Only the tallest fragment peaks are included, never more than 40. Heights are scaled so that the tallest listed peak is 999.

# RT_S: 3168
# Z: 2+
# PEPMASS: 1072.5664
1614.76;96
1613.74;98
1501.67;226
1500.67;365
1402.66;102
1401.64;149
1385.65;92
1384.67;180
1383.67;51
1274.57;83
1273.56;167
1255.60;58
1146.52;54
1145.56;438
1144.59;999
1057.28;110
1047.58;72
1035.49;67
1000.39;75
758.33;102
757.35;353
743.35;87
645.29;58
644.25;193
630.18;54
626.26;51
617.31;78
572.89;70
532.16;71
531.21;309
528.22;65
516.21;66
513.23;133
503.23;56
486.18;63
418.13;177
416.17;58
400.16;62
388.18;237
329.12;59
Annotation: 388.18 y4+, 516.21 y5+, 617.31 y6+, 1047.58 y10+, 1144.59 y11+, 572.89 y11++, 1273.56 y12+, 1401.64 y13+, 1500.67 y14+, 1613.74 y15+, 418.13 b5+, 531.21 b6+, 644.25 b7+, 743.35 b8+, 1000.39 b10+, 1255.60 y12-H2O+, 1383.67 y13-H2O+, 1384.67 y13-NH3+, 329.12 b4-H2O+, 400.16 b5-H2O+, 513.23 b6-H2O+, 626.26 b7-H2O+, 503.23 a6+, 532.16 b6+ isotope, 645.29 b7+ isotope, 1145.56 y11+ isotope, 1274.57 y12+ isotope, 1385.65 y13-NH3+ isotope, 1402.66 y13+ isotope, 1501.67 y14+ isotope, 1614.76 y15+ isotope
Best hit: DSSGALIVQEPPSFVTKPGSK, probability 99%
Formula: C95H154N24O32; Theoretical neutral mass: 2143.1161 Da; Precursor error: +1.0 ppm; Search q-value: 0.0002; Source protein: Titin (TTN, Q8WZ42); Location: 5122-5142

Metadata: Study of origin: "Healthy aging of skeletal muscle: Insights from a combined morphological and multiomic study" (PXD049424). The origin of the sample is Homo sapiens. Conditions of this sample: material: skeletal muscle biopsy; clinical group: healthy (no neuromuscular disorder); extract: whole tissue protein lysate, tryptic digest. The proteins underwent trypsin digestion. Acquisition details: instrument Orbitrap Fusion Lumos, fragmentation HCD. MS2 resolution: low (0.5 m/z tolerance).